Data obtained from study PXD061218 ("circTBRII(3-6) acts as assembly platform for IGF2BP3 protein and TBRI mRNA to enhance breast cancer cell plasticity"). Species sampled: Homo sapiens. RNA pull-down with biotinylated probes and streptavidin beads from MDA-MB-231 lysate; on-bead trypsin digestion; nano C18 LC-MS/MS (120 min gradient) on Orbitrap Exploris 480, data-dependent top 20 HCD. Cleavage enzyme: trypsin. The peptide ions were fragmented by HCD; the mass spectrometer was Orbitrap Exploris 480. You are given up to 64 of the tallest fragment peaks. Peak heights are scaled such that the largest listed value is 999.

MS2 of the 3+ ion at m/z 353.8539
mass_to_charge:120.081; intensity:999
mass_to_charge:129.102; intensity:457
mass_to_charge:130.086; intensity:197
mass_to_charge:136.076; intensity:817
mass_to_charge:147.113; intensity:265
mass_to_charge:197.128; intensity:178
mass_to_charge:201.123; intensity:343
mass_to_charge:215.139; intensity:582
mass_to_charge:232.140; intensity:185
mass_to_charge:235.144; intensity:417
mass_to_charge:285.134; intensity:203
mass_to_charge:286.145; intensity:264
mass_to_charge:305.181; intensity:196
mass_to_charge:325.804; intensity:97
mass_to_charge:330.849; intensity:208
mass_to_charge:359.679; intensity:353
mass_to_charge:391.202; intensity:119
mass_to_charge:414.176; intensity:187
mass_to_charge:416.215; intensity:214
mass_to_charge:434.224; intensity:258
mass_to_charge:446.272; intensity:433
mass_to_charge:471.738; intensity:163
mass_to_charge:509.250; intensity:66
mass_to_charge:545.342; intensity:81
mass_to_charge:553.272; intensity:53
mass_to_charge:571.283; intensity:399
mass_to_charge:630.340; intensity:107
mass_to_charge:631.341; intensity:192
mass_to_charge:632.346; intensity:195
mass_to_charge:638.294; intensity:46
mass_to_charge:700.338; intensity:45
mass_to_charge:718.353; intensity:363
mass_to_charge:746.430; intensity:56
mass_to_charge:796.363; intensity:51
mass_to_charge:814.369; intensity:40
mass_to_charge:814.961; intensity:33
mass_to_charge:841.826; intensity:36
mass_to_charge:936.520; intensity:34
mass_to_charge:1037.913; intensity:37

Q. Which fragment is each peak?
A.
* 147.113 = y1
* 305.181 = y3
* 434.224 = y4
* 571.283 = y5
* 286.145 = y5++
* 718.353 = y6
* 359.679 = y6++
* 129.102 = y1-H2O
* 130.086 = y1-NH3
* 416.215 = y4-H2O
* 553.272 = y5-H2O
* 700.338 = y6-H2O
* 471.738 = y8-H2O++
* 201.123 = a2
* 285.134 = int. FH
* 414.176 = int. FHE
* 120.081 = immonium F

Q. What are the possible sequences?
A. VEIFHETGK (0.99)

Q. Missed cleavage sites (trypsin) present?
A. None.